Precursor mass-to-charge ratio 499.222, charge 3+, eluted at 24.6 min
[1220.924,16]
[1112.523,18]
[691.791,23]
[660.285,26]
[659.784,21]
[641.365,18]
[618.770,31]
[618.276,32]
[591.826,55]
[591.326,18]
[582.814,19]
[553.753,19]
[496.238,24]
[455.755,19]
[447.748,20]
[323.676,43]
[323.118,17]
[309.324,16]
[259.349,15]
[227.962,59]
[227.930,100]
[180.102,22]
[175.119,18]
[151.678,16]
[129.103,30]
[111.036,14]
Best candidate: LM[+15.9949]EDTEDW[+31.9898]RPR 85%; anything else 15%
Modifications: oxidation on M2 and dioxidation on W8
Elemental formula: C61H94N18O24S
Monoisotopic mass: 1494.6409 Da
Intensity explained: 22%
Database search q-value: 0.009
Measured neutral mass: 1494.644 Da
Fragment assignments:
175.119  y1
323.676  y4²⁺
496.238  y7²⁺
553.753  y8²⁺
618.276  y9²⁺
691.791  y10²⁺

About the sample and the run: Organisms in this study: Mus musculus and Heterocephalus glaber. Sample details: extract: in-gel tryptic digest. Proteins were proteolysed with trypsin. Note that the data were acquired on Orbitrap Exploris 480 with HCD fragmentation.